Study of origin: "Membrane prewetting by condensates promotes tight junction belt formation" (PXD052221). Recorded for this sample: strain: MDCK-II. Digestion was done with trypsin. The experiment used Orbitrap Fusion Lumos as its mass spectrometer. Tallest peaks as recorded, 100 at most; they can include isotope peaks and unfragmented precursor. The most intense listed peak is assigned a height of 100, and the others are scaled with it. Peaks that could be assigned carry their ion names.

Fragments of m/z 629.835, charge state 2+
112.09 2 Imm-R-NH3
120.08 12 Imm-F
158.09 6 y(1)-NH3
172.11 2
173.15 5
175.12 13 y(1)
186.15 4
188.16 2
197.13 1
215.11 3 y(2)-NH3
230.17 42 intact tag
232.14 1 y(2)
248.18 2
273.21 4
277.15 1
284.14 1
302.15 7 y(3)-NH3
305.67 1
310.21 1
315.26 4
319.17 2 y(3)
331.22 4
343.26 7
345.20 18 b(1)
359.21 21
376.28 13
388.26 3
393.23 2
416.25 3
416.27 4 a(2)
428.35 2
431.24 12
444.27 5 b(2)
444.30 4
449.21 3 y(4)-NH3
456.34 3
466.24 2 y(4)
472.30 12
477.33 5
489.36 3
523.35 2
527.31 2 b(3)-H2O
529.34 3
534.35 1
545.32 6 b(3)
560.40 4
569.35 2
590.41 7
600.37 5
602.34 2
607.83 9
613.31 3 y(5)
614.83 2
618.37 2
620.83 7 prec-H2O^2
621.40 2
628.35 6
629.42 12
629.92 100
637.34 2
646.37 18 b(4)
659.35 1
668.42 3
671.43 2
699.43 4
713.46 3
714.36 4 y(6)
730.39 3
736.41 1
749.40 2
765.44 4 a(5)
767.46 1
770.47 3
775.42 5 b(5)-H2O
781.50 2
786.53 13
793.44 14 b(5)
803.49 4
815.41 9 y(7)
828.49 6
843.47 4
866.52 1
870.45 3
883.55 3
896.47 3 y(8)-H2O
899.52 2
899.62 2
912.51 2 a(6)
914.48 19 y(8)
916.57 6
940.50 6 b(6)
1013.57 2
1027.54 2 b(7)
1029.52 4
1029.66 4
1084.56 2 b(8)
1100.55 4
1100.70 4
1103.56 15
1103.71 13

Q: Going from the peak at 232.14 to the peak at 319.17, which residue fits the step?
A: That is a gap of 87.03, so it matches serine (S) (residue mass 87.03).

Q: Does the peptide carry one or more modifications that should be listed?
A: Yes, it carries a TMT 6/10/11-plex tag on the N-terminus.

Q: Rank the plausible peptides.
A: [+229.1629]-DVTTFFSGR 99%

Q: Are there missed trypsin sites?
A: No site was missed.

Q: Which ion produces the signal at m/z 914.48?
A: m/z 914.48 is labelled y(8), which refers to the last 8 residues (VTTFFSGR), charge 1+.

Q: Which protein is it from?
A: ADP-ribosylation factor GTPase-activating protein 1 (ARFGAP1, A0A8C0N5Y6), residues 370 to 378.

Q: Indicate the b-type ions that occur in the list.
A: b1, b2, b3, b4, b5, b6, b7 and b8.